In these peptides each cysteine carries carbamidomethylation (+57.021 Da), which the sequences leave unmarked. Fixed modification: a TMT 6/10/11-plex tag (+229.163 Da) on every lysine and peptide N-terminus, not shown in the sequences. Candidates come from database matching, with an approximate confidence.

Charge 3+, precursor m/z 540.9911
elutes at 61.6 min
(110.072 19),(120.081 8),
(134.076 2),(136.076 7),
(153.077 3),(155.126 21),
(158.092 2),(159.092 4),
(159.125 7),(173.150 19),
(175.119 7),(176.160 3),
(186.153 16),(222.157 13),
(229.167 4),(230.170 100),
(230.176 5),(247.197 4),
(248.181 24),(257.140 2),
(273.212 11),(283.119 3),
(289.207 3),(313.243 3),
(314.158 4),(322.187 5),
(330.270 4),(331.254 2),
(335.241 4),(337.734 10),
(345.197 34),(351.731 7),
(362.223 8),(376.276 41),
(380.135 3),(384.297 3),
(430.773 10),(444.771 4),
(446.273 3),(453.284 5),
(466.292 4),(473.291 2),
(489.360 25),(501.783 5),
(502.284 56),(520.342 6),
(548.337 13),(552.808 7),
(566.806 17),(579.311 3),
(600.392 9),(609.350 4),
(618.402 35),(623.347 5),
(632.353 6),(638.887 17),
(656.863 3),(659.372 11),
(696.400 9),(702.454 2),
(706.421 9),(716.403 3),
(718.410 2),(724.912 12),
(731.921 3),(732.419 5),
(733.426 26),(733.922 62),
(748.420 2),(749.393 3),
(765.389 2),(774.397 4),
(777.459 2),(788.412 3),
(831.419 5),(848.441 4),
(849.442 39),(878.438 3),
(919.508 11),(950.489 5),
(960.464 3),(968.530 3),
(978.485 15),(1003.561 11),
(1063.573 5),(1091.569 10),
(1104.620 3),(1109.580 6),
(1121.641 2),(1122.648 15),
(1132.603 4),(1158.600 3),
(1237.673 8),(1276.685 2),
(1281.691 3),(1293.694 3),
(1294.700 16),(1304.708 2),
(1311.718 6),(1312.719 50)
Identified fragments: {"376.276": "y1 +K", "489.360": "y2 +L", "618.402": "y3 +E", "733.426": "y4 +D", "919.508": "y5 +W", "638.887": "y6(2+) +K", "345.197": "b1 +D", "702.454": "b2 +K", "351.731": "b2(2+)", "444.771": "b3(2+) +W", "1003.561": "b4 +D", "502.284": "b4(2+)", "1132.603": "b5 +E", "566.806": "b5(2+)", "623.347": "b6(2+) +L", "600.392": "y3-H2O", "716.403": "y4-NH3", "659.372": "int KWD", "788.412": "int KWDE", "159.092": "immonium W", "230.170": "intact tag"}
Top candidate: DKWDELK (very strong)
Precursor mass error: +1.4 ppm
Explained intensity: 40%
Cleavages seen: 6 of 6
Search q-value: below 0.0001
Measured neutral mass: 1619.951 Da
Residues whose order the peaks leave open: none

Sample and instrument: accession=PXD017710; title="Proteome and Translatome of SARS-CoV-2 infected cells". The sample analysed here came from Homo sapiens. Sample details: run type: fraction series; material: cells; fraction: 4. enzyme=trypsin. Instrument and fragmentation method: Q Exactive HF, HCD.